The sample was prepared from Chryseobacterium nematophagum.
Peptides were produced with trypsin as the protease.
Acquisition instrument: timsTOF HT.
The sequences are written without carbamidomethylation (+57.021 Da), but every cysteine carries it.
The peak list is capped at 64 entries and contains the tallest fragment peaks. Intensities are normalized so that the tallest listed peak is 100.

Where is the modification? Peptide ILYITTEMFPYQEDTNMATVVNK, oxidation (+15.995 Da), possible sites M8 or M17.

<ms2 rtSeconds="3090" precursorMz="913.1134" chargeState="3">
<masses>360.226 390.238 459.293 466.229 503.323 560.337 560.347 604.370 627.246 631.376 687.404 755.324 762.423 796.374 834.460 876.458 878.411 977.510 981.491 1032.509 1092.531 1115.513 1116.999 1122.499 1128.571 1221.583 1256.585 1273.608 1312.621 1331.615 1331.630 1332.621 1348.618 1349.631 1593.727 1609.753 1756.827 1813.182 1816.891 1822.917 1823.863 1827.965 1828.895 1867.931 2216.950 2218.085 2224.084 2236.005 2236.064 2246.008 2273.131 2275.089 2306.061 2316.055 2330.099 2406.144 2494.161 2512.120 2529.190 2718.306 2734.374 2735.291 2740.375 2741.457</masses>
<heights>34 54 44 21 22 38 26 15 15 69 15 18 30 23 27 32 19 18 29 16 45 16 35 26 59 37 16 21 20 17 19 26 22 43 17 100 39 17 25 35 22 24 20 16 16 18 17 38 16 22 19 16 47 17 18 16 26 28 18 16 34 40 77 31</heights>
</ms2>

Modification at M8 explains y10 at 1092.531, b9 at 1128.571 and y14 at 1609.753; modification at M17 does not. M8 is the site: ILYITTEM[+15.9949]FPYQEDTNMATVVNK.

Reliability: confident
Explained peaks:
1609.753 y14
631.376 y6
1128.571 b9
390.238 b3
1092.531 y10
459.293 y4
1349.631 y12
1756.827 y15
560.337 y5
1221.583 y11
360.226 y3
876.458 y8
762.423 y7
981.491 b8
834.460 b7
1332.621 y12-NH3
2494.161 y21-NH3
796.374 y14-H2O++
503.323 b4
1312.621 y22++
1331.630 y12-H2O
977.510 y9
2330.099 y20-H2O
2216.950 y19-H2O
604.370 b5
687.404 b6-H2O